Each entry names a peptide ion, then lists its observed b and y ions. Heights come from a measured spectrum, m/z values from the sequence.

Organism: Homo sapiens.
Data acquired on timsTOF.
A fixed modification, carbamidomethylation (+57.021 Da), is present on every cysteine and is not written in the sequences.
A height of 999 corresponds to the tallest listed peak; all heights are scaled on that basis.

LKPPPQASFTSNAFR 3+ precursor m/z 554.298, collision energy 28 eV
242.186 799 b2
322.187 535 y2
507.267 457 y4
594.299 792 y5
613.302 999 y11^2
661.403 621 b6
661.828 528 y12^2
695.347 328 y6
710.354 778 y13^2
732.440 642 b7
819.472 642 b8
842.416 763 y7
929.448 435 y8
966.541 271 b9
1000.485 642 y9

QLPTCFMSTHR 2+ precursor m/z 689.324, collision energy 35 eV
242.150 490 b2
312.178 814 y2
339.203 483 b3
413.226 933 y3
500.258 483 y4
631.298 529 y5
747.349 708 b6
778.366 999 y6
878.390 457 b7
938.397 437 y7
1039.445 973 y8
1136.498 721 y9
1249.582 443 y10

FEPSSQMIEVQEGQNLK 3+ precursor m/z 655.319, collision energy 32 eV
374.240 573 y3
458.248 688 y8^2
559.320 999 y5
579.312 560 y10^2
676.294 360 b6
688.362 408 y6
807.334 731 b7
816.421 658 y7
844.420 493 y15^2
915.489 536 y8
920.418 420 b8
1044.532 256 y9
1049.461 347 b9
1148.529 445 b10
1288.657 201 y11